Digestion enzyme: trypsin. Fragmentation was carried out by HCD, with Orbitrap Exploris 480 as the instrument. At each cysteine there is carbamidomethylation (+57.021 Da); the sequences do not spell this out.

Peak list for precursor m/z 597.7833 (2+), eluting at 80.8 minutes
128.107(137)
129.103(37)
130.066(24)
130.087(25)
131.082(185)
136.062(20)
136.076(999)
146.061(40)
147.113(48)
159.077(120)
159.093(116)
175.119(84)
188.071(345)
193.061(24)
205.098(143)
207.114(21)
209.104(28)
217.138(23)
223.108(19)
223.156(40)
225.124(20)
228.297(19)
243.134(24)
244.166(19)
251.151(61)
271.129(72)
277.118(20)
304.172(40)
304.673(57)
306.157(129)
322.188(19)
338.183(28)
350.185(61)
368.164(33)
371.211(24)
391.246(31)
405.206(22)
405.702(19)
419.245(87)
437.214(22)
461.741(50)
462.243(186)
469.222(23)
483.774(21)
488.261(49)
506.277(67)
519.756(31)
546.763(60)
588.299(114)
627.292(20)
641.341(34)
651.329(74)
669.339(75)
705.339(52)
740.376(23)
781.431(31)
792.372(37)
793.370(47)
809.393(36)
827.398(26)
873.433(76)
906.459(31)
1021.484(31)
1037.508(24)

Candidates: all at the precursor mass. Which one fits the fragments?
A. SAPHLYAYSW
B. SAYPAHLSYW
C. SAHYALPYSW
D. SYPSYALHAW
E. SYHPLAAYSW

SAYPAHLSYW, option B. Matched fragment ions of the b and y series: 5 for A, 9 for B, 3 for C, 1 for D and 3 for E.

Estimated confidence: 0.99
Peak identities: 205.098 y1 | 368.164 y2 | 705.339 y5 | 873.433 y7 | 437.214 y7^2 | 159.077 b2 | 627.292 b6 | 740.376 b7 | 827.398 b8 | 809.393 b8-18 | 405.206 b8-18^2 | 131.082 a2 | 209.104 int(AH) | 223.156 int(HL-28) | 251.151 int(HL) | 306.157 int(PAH) | 322.188 int(AHL) | 338.183 int(HLS) | 419.245 int(PAHL) | 469.222 int(YPAH) | 506.277 int(PAHLS) | 669.339 int(PAHLSY) | 136.076 imm Y | 159.093 imm W